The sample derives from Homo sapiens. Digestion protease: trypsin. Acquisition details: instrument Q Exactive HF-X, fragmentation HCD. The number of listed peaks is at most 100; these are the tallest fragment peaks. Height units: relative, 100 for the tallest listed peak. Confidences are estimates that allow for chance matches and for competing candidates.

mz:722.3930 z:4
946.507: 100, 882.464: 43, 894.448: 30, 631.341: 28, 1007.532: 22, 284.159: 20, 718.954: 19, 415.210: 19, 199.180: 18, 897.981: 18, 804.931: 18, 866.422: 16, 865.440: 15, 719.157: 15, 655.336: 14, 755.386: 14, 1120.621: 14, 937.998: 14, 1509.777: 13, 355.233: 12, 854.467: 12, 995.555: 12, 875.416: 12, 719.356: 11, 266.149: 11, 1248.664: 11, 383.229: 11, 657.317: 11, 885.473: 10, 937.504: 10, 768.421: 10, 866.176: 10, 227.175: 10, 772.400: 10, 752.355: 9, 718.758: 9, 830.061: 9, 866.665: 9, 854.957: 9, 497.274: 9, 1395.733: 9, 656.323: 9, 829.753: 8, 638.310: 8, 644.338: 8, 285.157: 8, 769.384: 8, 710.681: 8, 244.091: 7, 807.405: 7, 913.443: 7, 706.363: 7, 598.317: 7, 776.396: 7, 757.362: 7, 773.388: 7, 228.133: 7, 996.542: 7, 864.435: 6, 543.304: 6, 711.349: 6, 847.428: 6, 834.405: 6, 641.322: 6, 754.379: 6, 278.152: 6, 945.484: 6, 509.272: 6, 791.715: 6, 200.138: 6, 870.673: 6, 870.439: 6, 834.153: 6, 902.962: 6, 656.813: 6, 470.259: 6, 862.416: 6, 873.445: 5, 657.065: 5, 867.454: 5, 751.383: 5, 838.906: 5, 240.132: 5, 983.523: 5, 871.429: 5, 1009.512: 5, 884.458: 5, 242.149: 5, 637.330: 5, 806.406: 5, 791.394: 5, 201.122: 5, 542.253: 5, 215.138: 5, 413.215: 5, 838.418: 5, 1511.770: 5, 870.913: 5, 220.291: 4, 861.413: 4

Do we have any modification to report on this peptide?
Nope.

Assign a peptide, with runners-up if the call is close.
LLQDQGLNIPSVVNFQIISTYKHMK [almost certain, 99%]

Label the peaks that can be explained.
278.152: y2, 415.210: y3, 543.304: y4, 706.363: y5, 807.405: y6, 894.448: y7, 1007.532: y8, 1120.621: y9, 1248.664: y10, 1395.733: y11, 1509.777: y12, 755.386: y12 2+, 804.931: y13 2+, 854.467: y14 2+, 897.981: y15 2+, 946.507: y16 2+, 631.341: y16 3+, 227.175: b2, 355.233: b3, 470.259: b4, 598.317: b5, 655.336: b6, 768.421: b7, 882.464: b8, 995.555: b9, 937.504: y16-H2O 2+, 937.998: y16-NH3 2+, 637.330: b6-H2O, 638.310: b6-NH3, 865.440: b8-NH3, 199.180: a2, 200.138: int(LN-CO), 201.122: int(IS), 228.133: int(LN), 242.149: int(LQ), 244.091: int(QD), 266.149: int(PSV-H2O), 284.159: int(PSV), 285.157: int(GLN), 383.229: int(PSVV), 413.215: int(QGLN), 644.338: int(PSVVNF)

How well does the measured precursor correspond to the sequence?
Computed m/z 722.3941, giving -1.5 ppm error.

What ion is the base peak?
m/z 946.507 is labelled y16 2+, which refers to the last 16 residues (PSVVNFQIISTYKHMK), charge 2+.

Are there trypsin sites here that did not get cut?
Yes, 1; the enzyme did not cut after K22.